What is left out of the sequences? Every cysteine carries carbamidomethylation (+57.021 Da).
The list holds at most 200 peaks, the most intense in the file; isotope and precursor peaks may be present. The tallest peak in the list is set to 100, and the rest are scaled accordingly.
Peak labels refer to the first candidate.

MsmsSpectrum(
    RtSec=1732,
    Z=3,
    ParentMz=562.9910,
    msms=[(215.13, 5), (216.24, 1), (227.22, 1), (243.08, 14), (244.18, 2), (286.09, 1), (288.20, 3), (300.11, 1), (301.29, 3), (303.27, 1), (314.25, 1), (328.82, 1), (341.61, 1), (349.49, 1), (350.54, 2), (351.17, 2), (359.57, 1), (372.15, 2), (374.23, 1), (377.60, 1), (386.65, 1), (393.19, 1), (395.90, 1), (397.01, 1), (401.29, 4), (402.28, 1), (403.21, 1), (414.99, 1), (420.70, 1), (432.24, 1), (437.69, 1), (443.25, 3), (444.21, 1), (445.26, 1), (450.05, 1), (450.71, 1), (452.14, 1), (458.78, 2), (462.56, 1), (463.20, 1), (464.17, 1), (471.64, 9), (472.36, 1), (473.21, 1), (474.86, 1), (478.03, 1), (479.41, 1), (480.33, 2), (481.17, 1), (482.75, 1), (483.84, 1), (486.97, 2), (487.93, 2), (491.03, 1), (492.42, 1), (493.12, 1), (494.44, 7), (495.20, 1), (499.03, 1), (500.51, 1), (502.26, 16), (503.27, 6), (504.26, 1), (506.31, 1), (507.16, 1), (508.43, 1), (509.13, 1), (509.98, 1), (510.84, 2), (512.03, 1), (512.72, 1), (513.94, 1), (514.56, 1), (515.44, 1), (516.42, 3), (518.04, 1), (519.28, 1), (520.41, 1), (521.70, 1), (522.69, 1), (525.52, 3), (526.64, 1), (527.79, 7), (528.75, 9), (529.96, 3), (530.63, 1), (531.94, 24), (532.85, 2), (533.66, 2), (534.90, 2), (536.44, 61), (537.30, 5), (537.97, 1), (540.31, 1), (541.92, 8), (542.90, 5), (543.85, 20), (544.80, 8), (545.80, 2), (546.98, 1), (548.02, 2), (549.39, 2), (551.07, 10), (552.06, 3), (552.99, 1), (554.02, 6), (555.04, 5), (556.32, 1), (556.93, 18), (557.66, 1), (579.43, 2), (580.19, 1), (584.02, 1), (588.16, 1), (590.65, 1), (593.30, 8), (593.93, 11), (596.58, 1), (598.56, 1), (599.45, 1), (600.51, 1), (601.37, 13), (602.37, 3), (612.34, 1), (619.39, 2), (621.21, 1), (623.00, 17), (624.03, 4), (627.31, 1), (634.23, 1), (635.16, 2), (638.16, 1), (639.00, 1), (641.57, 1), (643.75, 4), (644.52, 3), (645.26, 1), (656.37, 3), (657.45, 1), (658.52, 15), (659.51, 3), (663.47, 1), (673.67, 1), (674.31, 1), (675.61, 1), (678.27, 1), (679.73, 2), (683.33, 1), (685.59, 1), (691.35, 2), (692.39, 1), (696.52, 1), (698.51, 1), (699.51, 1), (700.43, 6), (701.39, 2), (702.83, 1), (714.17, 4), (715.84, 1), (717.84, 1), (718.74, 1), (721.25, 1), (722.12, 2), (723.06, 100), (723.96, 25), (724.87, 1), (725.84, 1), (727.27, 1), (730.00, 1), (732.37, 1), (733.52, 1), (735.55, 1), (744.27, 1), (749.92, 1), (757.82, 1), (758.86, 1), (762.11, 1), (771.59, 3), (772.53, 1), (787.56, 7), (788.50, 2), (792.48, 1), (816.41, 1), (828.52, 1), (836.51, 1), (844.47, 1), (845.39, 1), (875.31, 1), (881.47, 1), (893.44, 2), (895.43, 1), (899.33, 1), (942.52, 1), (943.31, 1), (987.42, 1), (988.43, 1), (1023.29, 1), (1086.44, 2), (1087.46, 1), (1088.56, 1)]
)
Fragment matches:
y2 288.20
y3 401.29
y4 502.26
y5 601.37
y5^2 301.29
y7 771.59
y9^2 516.42
y11^2 623.00
y12^2 658.52
y13^2 723.06
y14^2 787.56
b2 243.08
b4 443.25
b6 656.37
b9^2 494.44
b10^2 543.85
b11^2 593.30
b12^2 643.75
a2 215.13
precursor-H2O^3 556.93
y3 13C 402.28
b4 13C 444.21
y4 13C 503.27
y5 13C 602.37
b6 13C 657.45
y7 13C 772.53
Match: LEEAGRPYAVVTIIR
Confidence in the match: almost certain, 99%
Runners-up: none
Modifications: none | Calculated monoisotopic mass: 1685.9465 Da | Precursor error: +2.8 ppm | Explained intensity: 43% | Observed mass: 1685.951 Da | Order taken from the database: G5-R6, P7-Y8, I14-R15

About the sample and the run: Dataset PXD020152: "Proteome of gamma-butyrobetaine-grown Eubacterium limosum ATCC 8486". Sample species: Eubacterium limosum. Recorded for this sample: strain: ATCC 8486; genome: CP019962.1; material: cells; treatment: gamma-butyrobetaine as growth substrate; dose: 50 mM; medium: defined anaerobic low salt medium. The protease here was trypsin. The mass spectrometer used for acquisition was Orbitrap Fusion. Low-resolution MS/MS; allow 0.5 m/z on fragment masses.